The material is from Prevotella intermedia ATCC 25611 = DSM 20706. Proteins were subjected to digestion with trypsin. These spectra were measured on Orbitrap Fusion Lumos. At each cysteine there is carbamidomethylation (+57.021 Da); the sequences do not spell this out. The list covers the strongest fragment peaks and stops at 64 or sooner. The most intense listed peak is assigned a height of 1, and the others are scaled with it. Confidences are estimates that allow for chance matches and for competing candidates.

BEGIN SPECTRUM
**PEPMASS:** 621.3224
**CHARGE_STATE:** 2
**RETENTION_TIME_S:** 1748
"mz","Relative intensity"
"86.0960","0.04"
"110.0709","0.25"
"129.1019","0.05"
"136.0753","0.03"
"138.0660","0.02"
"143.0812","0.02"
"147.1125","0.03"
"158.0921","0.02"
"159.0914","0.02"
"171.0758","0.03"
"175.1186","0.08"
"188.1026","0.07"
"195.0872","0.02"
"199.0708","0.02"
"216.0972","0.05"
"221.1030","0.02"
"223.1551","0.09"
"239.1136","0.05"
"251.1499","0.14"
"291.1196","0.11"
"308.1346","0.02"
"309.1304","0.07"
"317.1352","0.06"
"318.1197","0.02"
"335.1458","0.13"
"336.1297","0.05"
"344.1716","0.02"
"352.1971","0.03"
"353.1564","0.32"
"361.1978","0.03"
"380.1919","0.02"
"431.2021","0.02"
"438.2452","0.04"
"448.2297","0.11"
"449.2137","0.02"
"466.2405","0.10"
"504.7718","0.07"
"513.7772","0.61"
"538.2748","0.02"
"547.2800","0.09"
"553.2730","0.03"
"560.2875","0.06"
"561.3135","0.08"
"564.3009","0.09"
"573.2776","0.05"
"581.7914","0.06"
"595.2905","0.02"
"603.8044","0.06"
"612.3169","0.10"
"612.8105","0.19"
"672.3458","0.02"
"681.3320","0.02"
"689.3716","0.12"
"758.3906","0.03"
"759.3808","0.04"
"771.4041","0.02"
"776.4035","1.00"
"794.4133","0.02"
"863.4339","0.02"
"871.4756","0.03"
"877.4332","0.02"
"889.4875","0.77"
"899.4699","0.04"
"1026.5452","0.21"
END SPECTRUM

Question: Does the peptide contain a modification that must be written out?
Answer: Modifications to report: none.

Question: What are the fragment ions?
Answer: 175.1186 y1+, 361.1978 y2+, 448.2297 y3+, 561.3135 y4+, 689.3716 y5+, 776.4035 y6+, 889.4875 y7+, 1026.5452 y8+, 513.7772 y8++, 564.3009 y9++, 216.0972 b2+, 353.1564 b3+, 466.2405 b4+, 553.2730 b5+, 681.3320 b6+, 794.4133 b7+, 158.0921 y1-NH3+, 344.1716 y2-NH3+, 431.2021 y3-NH3+, 672.3458 y5-NH3+, 758.3906 y6-H2O+, 759.3808 y6-NH3+, 380.1919 y6-NH3++, 871.4756 y7-H2O+, 504.7718 y8-H2O++, 199.0708 b2-NH3+, 335.1458 b3-H2O+, 336.1297 b3-NH3+, 449.2137 b4-NH3+, 863.4339 b8-H2O+, 188.1026 a2+, 438.2452 a4+, 612.3169 parent-H2O++, 612.8105 parent-NH3++, 221.1030 TH-H2O internal, 223.1551 HL-CO internal, 239.1136 TH internal, 251.1499 HL internal, 352.1971 THL internal, 86.0960 Imm-L/I, 110.0709 Imm-H, 159.0914 Imm-W

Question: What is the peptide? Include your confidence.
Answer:
* NTHLSQLSWR - 99%

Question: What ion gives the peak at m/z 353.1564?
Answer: Ion: b3+. m/z: 353.1564. Corresponds to the first 3 residues (NTH), charge 1+.

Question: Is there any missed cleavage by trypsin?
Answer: Zero missed sites.